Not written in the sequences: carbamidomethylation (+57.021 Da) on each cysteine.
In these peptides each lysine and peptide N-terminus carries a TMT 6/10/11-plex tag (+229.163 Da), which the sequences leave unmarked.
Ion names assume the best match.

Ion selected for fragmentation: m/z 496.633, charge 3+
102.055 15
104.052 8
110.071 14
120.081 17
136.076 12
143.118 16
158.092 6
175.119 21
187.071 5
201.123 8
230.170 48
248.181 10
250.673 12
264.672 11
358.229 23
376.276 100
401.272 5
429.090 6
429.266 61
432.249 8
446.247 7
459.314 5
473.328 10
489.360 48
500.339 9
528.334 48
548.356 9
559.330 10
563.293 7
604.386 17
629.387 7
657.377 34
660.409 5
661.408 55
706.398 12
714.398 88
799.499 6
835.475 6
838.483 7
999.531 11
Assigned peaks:
376.276,y1
489.360,y2
604.386,y3
661.408,y4
358.229,b1
429.266,b2
528.334,b3
657.377,b4
714.398,b5
999.531,b8
401.272,a2
500.339,a3
187.071,internal EG
102.055,imm. E
230.170,intact tag
ID: QAVEGLGDLK (prob. 0.99)
PTMs: only the fixed ones; Molecular formula: C60[13C]8H116N14[15N]2O20; Backbone bonds with an ion: 9 of 9; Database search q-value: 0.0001; Precursor neutral mass: 1486.877 Da; Order not shown by the fragments: none

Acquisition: In terms of species, the sample is from Rattus norvegicus. Enzymatic digestion was performed using trypsin. Measurements were performed with LTQ Orbitrap Elite as the instrument.